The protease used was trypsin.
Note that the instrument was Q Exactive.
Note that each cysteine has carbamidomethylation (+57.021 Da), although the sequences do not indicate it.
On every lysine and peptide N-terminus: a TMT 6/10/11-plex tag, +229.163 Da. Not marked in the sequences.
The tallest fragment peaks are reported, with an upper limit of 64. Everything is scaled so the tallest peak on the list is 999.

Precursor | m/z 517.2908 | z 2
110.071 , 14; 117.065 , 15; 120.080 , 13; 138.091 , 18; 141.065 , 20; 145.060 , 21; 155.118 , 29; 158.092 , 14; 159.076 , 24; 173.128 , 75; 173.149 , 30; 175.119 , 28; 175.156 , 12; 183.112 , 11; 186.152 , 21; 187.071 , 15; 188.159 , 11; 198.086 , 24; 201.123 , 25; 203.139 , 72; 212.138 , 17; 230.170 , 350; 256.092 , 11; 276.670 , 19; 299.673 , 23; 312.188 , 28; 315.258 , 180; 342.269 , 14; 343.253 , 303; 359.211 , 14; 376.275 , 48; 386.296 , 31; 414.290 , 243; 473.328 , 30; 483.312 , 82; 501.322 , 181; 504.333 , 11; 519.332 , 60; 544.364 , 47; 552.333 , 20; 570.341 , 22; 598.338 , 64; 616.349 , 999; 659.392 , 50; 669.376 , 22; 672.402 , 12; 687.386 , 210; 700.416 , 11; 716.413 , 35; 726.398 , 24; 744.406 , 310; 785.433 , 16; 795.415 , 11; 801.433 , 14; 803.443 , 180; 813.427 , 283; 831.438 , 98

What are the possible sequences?
IASN(+0.98)AGSIA
Certainty: high

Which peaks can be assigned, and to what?
616.35 is b4, 230.17 is intact tag, 744.41 is b6, 343.25 is b1, 813.43 is b7-H2O, 414.29 is b2, 687.39 is b5, 501.32 is b3, 315.26 is a1, 803.44 is a7, 831.44 is b7, 483.31 is b3-H2O, 173.13 is int SI-CO, 203.14 is y2, 598.34 is b4-H2O, 659.39 is a5, 716.41 is a6, 386.30 is a2, 473.33 is a3, 201.12 is int SI, 159.08 is int AS, 726.40 is b6-H2O, 669.38 is b5-H2O, 145.06 is int GS, 141.07 is int AS-H2O, 187.07 is int N(+0.98)A, 117.07 is int GS-CO, 183.11 is int SI-H2O